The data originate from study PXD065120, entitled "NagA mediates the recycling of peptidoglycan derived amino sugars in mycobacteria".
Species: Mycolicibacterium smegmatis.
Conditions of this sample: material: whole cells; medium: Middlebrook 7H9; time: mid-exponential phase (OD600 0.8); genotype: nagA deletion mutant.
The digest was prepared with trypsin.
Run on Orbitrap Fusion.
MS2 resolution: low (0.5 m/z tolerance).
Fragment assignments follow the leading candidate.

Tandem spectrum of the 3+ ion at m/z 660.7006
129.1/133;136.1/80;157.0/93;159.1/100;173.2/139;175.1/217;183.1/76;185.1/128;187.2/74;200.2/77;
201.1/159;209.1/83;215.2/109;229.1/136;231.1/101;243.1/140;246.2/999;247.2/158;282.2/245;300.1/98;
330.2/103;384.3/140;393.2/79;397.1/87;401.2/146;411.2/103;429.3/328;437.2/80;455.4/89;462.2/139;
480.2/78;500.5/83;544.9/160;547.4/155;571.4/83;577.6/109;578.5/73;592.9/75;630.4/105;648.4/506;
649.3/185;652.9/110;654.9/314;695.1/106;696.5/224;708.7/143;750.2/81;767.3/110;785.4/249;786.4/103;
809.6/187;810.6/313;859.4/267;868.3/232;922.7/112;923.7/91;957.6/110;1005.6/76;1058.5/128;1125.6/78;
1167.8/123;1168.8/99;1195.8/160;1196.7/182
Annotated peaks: y1 +R 175.1, y2 +A 246.2, y5 +VSD 547.4, y6 +T 648.4, y7 +H 785.4, y7++ 393.2, y9 +TA 957.6, y10 +T 1058.5, b2 +TE 231.1, b3 +V 330.2, b6 +RPL 696.5, b7 +I 809.6, b8 +L 922.7, b11 +TTA 1195.8, b15++ 810.6, b16++ +D 868.3, b9-H2O 1005.6, b14++ or y7-H2O 767.3, precursor-H2O+++ 654.9, y6 isotope 649.3, y7 isotope 786.4
Sequences that fit: {"TEVRPLILTTAHTVSDAR": "confident"}
Mods: none | Mass error: -0.0 ppm | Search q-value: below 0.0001 | From protein: Bifunctional enzyme riboflavin biosynthesis protein ribD: diaminohydroxyphosphoribosylaminopyrimidine deaminase + 5-amino-6-(5-phosphoribosylamino)uracil reductase (MSMEI_2718, I7G7F4) | Observed mass: 1979.080 Da | Order not fixed by the main ion series: T1-E2, R4-L6, T10-A11, V14-S15